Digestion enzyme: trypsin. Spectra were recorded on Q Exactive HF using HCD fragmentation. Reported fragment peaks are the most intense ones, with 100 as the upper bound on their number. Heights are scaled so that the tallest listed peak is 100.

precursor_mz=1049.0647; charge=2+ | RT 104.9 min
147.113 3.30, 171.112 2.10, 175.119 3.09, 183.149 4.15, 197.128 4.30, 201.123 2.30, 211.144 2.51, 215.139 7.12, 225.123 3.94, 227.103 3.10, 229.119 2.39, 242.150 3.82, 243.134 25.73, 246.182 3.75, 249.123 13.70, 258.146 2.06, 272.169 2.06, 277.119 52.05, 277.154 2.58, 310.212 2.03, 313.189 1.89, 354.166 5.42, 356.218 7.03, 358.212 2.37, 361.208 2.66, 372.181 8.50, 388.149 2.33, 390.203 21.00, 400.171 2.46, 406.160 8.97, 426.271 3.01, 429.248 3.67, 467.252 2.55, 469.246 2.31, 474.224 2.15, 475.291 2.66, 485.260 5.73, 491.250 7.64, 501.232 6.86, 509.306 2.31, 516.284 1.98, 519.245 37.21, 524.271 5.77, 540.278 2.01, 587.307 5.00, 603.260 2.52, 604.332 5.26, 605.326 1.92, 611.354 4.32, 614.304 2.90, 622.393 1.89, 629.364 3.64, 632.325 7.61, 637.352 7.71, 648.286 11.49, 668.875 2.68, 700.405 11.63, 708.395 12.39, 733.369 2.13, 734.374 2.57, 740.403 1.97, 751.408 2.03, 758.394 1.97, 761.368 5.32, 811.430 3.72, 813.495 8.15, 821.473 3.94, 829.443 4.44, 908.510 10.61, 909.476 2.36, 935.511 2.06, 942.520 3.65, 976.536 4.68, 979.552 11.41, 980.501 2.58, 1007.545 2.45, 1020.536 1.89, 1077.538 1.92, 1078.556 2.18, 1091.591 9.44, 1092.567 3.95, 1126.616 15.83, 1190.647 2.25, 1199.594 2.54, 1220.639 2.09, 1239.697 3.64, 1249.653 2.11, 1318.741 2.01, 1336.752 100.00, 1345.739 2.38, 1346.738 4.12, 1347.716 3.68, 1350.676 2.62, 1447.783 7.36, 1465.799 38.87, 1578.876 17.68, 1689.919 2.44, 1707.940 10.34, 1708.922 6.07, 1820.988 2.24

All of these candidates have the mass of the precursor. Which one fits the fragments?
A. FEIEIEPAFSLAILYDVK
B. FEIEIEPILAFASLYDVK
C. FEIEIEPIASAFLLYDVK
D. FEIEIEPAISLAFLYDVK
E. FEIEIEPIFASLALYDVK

E. The counts of b and y ions that match are 18 for A, 18 for B, 18 for C, 17 for D and 22 for E.

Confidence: strong, 85%
Alternative assignments: FEIEIEPLFASIALYDVK (very weak, 10%)
Annotation for the leading candidate:
m/z 147.113: y(1)
m/z 183.149: int PI-CO
m/z 201.123: int SL
m/z 211.144: int PI
m/z 215.139: int EI-CO
m/z 225.123: int EI-H2O
m/z 227.103: int EP
m/z 243.134: int EI
m/z 246.182: y(2)
m/z 249.123: a(2)
m/z 277.119: b(2)
m/z 277.154: int LY
m/z 356.218: int IEI
m/z 358.212: int PIF
m/z 361.208: y(3)
m/z 390.203: b(3)
m/z 429.248: int PIFA
m/z 485.260: int EIEI
m/z 491.250: a(4)
m/z 501.232: b(4)-H2O
m/z 516.284: int PIFAS
m/z 519.245: b(4)
m/z 524.271: y(4)
m/z 604.332: a(5)
m/z 611.354: y(11)-H2O++
m/z 629.364: int PIFASL
m/z 632.325: b(5)
m/z 637.352: y(5)
m/z 668.875: y(12)++
m/z 708.395: y(6)
m/z 761.368: b(6)
m/z 821.473: y(7)
m/z 908.510: y(8)
m/z 979.552: y(9)
m/z 1126.616: y(10)
m/z 1239.697: y(11)
m/z 1318.741: y(12)-H2O
m/z 1336.752: y(12)
m/z 1447.783: y(13)-H2O
m/z 1465.799: y(13)
m/z 1578.876: y(14)
m/z 1689.919: y(15)-H2O
m/z 1707.940: y(15)
m/z 1820.988: y(16)